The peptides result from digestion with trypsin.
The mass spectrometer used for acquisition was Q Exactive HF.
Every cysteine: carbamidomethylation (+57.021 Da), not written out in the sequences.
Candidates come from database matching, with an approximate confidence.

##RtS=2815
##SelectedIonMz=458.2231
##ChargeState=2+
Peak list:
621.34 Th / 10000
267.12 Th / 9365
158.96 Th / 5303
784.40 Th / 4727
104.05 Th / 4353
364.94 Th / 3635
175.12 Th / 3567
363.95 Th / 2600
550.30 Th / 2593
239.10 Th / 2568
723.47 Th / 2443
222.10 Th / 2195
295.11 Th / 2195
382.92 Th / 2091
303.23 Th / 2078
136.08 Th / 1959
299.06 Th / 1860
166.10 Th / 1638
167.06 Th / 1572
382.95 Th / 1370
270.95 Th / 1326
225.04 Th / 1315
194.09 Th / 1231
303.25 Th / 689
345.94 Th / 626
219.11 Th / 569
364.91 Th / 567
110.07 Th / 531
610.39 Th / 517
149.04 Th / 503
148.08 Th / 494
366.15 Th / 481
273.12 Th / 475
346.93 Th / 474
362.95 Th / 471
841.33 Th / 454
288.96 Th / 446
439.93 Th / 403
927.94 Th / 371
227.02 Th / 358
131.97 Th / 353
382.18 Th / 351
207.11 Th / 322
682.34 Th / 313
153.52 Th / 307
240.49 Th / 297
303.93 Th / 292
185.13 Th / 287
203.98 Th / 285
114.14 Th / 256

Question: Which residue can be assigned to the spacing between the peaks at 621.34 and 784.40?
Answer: The gap comes to 163.06. The residue that fits is tyrosine (Y), residue mass 163.06.

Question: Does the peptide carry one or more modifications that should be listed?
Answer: No modification to report.

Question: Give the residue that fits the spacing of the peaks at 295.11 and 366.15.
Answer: Delta = 71.04; match: alanine (A) (residue mass 71.04).

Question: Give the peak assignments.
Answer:
* 175.12 = y1 +R
* 550.30 = y4 +FLD
* 621.34 = y5 +A
* 784.40 = y6 +Y
* 295.11 = b2 +MY
* 366.15 = b3 +A
* 273.12 = y2-NH3
* 267.12 = a2
* 219.11 = int(AF)
* 382.18 = int(YAF)
* 104.05 = immonium M
* 136.08 = immonium Y

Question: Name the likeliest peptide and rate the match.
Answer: MYAFLDR, good, 95%